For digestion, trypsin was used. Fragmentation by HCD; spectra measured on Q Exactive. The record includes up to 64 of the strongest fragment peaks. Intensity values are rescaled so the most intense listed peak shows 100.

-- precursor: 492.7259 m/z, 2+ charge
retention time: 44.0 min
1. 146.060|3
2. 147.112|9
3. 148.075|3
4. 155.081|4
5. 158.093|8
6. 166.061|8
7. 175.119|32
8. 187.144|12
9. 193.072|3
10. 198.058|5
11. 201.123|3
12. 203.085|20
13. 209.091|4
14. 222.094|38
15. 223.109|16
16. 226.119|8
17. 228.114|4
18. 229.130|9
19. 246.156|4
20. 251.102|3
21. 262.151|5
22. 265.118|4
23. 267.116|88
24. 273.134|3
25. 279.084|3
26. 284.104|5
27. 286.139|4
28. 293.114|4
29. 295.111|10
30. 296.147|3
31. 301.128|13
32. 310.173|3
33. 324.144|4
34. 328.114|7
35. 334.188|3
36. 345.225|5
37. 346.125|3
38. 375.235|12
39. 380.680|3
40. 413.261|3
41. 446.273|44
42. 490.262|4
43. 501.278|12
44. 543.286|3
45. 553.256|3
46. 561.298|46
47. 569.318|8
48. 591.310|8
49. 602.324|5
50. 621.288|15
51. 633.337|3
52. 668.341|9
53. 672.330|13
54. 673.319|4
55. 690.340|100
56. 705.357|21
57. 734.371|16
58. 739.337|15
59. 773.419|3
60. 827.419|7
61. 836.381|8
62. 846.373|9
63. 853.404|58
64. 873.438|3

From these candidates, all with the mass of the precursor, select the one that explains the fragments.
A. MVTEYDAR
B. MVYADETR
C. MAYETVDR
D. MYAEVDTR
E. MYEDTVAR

E fits best.

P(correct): 0.99
Peak assignments: 690.340 [y6] | 267.116 [a2] | 853.404 [y7] | 561.298 [y5] | 446.273 [y4] | 175.119 [y1] | 672.330 [y6-H2O] | 295.111 [b2] | 229.130 [y2-NH3] | 158.093 [y1-NH3] | 836.381 [y7-NH3] | 328.114 [int EDT-H2O] | 345.225 [y3] | 265.118 [int YE-CO] | 293.114 [int YE] | 673.319 [y6-NH3] | 246.156 [y2] | 346.125 [int EDT] | 543.286 [y5-H2O] | 201.123 [int TV]